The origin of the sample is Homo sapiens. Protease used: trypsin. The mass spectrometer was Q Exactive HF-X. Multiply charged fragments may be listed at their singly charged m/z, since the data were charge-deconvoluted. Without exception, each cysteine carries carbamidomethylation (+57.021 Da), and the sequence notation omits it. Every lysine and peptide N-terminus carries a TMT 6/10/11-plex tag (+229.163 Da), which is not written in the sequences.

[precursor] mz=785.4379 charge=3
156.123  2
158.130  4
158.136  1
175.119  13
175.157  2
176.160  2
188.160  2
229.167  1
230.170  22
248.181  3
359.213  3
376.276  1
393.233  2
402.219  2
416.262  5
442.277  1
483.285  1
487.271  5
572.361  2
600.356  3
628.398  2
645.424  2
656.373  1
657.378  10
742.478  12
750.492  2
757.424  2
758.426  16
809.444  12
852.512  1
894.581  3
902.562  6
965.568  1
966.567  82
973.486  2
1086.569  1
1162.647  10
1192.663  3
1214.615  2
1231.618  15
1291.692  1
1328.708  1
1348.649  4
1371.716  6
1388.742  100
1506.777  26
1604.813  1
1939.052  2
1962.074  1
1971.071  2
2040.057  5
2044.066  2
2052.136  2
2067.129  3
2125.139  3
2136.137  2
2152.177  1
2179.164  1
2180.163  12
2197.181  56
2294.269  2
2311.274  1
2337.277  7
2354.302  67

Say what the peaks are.
m/z 175.119: y1 +R
m/z 416.262: y3 +LQ
m/z 902.562: y5 +KE
m/z 1162.647: y7 +ME
m/z 1291.692: y8 +E
m/z 1388.742: y9 +P
m/z 1604.813: y11 +TD
m/z 1962.074: y12 +K
m/z 393.233: b1 +Y
m/z 750.492: b2 +K
m/z 966.567: b4 +TD
m/z 1192.663: b6 +PE
m/z 1939.052: b10
m/z 2052.136: b11 +L
m/z 1371.716: y9-NH3
m/z 2354.302: prec
m/z 973.486: PEMEKE internal
m/z 230.170: intact tag

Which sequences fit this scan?
YKTDPEMEKELQR
Estimated probability: 0.99

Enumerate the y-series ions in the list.
y1, y3, y5, y7, y8, y9, y11 and y12.

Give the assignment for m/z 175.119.
For m/z 175.119, the assignment is y1: the last residue (R), charge 1+.

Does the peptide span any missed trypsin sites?
Uncut after K2 and K9; total 2.